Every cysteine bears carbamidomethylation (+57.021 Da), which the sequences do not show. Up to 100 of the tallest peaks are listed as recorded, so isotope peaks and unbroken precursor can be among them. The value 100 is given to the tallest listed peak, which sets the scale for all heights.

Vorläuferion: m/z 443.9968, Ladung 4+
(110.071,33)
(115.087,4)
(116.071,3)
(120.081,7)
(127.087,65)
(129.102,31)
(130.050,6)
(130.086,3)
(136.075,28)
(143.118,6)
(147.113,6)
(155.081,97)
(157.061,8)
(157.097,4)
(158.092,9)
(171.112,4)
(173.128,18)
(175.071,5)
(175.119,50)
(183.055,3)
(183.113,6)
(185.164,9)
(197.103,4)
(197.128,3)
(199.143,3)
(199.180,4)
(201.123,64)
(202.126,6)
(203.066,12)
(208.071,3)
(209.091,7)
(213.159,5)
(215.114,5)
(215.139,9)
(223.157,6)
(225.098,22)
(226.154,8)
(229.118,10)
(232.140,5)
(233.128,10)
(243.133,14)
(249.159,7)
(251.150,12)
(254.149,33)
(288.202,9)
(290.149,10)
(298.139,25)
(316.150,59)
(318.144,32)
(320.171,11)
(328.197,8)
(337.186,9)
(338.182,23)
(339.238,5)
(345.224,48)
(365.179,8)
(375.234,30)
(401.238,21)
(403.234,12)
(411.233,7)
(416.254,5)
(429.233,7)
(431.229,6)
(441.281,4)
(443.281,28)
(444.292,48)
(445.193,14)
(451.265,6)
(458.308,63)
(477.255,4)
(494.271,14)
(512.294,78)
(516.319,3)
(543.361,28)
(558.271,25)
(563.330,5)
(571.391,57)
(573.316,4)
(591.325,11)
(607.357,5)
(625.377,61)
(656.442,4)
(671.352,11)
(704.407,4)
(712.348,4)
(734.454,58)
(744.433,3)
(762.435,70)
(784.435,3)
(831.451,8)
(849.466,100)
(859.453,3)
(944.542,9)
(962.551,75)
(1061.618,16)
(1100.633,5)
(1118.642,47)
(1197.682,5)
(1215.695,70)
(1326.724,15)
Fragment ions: y7 at 849.466; internal-PG at 155.081; y4 at 512.294; y8 at 962.551; y6 at 762.435; y11 at 1215.695; internal-PG-CO at 127.087; b2 at 201.123; y5 at 625.377; b3 at 316.150; y1 at 175.119; y10 at 1118.642; internal-PGV at 254.149; H immonium at 110.071; internal-GV-CO at 129.102; y3 at 375.234; b3-H2O at 298.139; b5 at 558.271; internal-LSH at 338.182; internal-SH at 225.098; a4 at 401.238; a2 at 173.128; y9 at 1061.618; y12-H2O at 1326.724; internal-SDIE at 445.193; internal-IE at 243.133; internal-HL at 251.150; internal-SD at 203.066; internal-PGVLSH at 591.325; internal-LSH-H2O at 320.171; internal-DI at 229.118; internal-VL-CO at 185.164; y8-H2O at 944.542; internal-IE-CO at 215.139; y2 at 288.202; y1-NH3 at 158.092; y7-H2O at 831.451; b4 at 429.233; internal-LSHL at 451.265; internal-HL-CO at 223.157; b2 isotope at 202.126; b2-H2O at 183.113; y11-H2O at 1197.682; internal-SD-CO at 175.071; internal-VL at 213.159; y10-H2O at 1100.633; internal-SH-CO at 197.103; internal-GV at 157.097; b7 at 712.348
ID: ISDIEPGVLSHLHSLR, 99%
Modified residues: none
Elemental formula: C78H129N23O24
Theoretical neutral mass: 1771.9581 Da
Cleavages seen: 14 of 15
Order taken from the database: I1-S2

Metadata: Species listed for the study: Spodoptera frugiperda and Trichoplusia ni. Conditions of this sample: strain: Sf21; material: cells; extract: tryptic peptides, high pH reversed-phase prefractionated; method: MaxQuant Andromeda peak list, HCD FTMS. Digested with trypsin. Multiply charged fragments may be listed at their singly charged m/z, since the data were charge-deconvoluted.